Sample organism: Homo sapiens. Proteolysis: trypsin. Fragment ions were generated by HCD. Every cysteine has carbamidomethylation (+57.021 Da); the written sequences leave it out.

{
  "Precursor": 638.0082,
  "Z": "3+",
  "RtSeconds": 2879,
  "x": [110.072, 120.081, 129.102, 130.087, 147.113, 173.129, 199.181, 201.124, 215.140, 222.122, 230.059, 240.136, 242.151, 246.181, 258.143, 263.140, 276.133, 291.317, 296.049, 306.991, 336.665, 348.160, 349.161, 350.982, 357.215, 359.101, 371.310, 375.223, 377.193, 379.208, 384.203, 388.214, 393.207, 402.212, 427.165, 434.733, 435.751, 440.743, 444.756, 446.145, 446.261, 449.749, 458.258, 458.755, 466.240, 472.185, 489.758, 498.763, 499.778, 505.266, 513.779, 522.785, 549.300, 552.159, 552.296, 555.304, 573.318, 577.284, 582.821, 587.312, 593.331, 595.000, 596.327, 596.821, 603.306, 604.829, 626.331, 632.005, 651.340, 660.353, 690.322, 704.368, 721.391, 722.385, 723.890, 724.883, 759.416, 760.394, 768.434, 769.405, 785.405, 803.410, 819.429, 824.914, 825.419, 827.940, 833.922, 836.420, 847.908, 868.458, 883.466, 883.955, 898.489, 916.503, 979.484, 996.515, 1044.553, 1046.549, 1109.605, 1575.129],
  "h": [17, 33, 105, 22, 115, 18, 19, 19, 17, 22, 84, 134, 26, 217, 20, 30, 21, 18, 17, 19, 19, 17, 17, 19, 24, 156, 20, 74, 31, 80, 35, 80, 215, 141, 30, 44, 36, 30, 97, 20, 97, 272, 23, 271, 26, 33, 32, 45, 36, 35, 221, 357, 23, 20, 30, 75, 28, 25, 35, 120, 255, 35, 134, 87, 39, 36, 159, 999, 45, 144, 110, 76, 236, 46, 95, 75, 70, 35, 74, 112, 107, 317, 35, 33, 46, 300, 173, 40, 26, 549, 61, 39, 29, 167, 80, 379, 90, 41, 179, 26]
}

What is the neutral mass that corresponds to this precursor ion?
Result 1911.003 Da; calc: (m/z − 1.00728) × 3.

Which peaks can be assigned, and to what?
immonium H 110.07
immonium F 120.08
y1-H2O 129.10
y1-NH3 130.09
y1 147.11
SI-CO internal 173.13
SI internal 201.12
b2-H2O 240.14
LQ internal 242.15
y2 246.18
b2 258.14
QF internal 276.13
b6-H2O(2+) 336.67
y3-H2O 357.22
y3 375.22
b3-H2O 377.19
b7-H2O(2+) 393.21
b7(2+) 402.21
y7(2+) 434.73
y4 446.26
b8-H2O(2+) 449.75
b8(2+) 458.76
b4 466.24
y8-H2O(2+) 489.76
y8(2+) 498.76
b9-H2O(2+) 513.78
b9(2+) 522.79
y14(3+) 552.30
y9(2+) 555.30
b10-H2O(2+) 587.31
y5 593.33
b10(2+) 596.33
b5 603.31
precursor-H2O(3+) 632.01
b11-H2O(2+) 651.34
b11(2+) 660.35
b6 690.32
y6-NH3 704.37
y6 721.39
y12(2+) 723.89
b12-H2O(2+) 724.88
y13(2+) 759.42
b13-H2O(2+) 760.39
b13(2+) 769.41
b7-H2O 785.41
b7 803.41
y14-NH3(2+) 819.43
b14-H2O(2+) 824.91
b14-NH3(2+) 825.42
y14(2+) 827.94
b14(2+) 833.92
y7 868.46
b15(2+) 883.47
b8-H2O 898.49
b8 916.50
y8-NH3 979.48
y8 996.52
b9 1044.55
y9 1109.61

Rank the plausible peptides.
EKHAHSILQFQFAEVK
P(correct): 99%